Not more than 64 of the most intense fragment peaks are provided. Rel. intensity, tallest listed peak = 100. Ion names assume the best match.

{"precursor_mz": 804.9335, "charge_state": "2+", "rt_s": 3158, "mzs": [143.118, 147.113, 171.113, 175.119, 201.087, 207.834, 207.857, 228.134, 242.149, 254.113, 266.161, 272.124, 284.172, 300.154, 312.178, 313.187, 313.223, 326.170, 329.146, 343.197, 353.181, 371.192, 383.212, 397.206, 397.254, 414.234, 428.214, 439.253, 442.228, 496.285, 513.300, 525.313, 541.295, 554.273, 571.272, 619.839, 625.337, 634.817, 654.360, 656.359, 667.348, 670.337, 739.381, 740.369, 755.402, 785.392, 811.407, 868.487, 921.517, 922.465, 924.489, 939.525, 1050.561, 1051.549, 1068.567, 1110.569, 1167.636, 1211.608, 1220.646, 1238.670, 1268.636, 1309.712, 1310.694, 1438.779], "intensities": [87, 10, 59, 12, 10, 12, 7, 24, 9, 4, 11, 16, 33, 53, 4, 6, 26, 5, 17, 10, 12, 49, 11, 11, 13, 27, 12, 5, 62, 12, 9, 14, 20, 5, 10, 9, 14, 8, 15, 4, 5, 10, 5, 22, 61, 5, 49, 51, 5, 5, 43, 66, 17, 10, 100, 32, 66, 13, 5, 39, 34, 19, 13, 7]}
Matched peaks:
- y(1), 147.11
- y(2), 284.17
- y(3), 397.25
- y(4), 525.31
- y(5), 654.36
- y(6), 755.40
- y(7), 868.49
- y(8), 939.53
- y(9), 1068.57
- y(10), 1167.64
- y(11), 1238.67
- y(11)++, 619.84
- y(12), 1309.71
- b(2), 171.11
- b(3), 300.15
- b(4), 371.19
- b(5), 442.23
- b(6), 541.30
- b(7), 670.34
- y(2)-H2O, 266.16
- y(8)-H2O, 921.52
- y(9)-H2O, 1050.56
- y(9)-NH3, 1051.55
- b(4)-H2O, 353.18
- a(2), 143.12
- a(4), 343.20
- a(5), 414.23
- a(6), 513.30
- internal-EA, 201.09
- internal-QL, 242.15
- internal-EAA-H2O, 254.11
- internal-EAA, 272.12
Top candidate: GIEAAVEAITEQLHK
Reliability: 99%
Chemical formula: C70H117N19O24 | Calculated monoisotopic mass: 1607.8519 Da | Intensity explained: 69% | Source protein: Chaperonin GroEL (groEL, A0A9R0UDX7) | Position in protein: 118-132 | Observed mass: 1607.852 Da | Residues the ladder does not order: G1-I2

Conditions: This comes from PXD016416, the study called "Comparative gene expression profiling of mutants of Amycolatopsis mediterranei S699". The sample under study is from Amycolatopsis mediterranei S699. Recorded for this sample: material: cells. The enzyme used for digestion was trypsin. The spectra were recorded on Q Exactive.